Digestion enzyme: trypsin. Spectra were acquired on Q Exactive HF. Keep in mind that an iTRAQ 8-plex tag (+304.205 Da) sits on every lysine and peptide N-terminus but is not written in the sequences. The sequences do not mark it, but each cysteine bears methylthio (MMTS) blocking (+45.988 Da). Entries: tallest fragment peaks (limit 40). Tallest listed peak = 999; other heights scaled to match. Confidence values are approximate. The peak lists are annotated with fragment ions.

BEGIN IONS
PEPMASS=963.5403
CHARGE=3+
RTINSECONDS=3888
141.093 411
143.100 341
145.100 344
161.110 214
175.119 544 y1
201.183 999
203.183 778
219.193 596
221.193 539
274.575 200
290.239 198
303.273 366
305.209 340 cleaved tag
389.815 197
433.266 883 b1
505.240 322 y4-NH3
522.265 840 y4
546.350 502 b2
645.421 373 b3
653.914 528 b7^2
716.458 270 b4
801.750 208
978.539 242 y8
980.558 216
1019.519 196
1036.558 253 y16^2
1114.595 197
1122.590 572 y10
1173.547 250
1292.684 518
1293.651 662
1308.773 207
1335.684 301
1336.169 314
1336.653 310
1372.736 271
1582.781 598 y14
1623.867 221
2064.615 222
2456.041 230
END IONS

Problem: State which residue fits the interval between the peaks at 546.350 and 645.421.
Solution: That is a gap of 99.071, so it matches valine (V) (residue mass 99.068).

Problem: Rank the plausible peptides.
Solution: QLVATGKPESFSGPFLVPSYR (prob. 99%)

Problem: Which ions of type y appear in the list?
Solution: y1, y4, y8, y10, y14 and y16.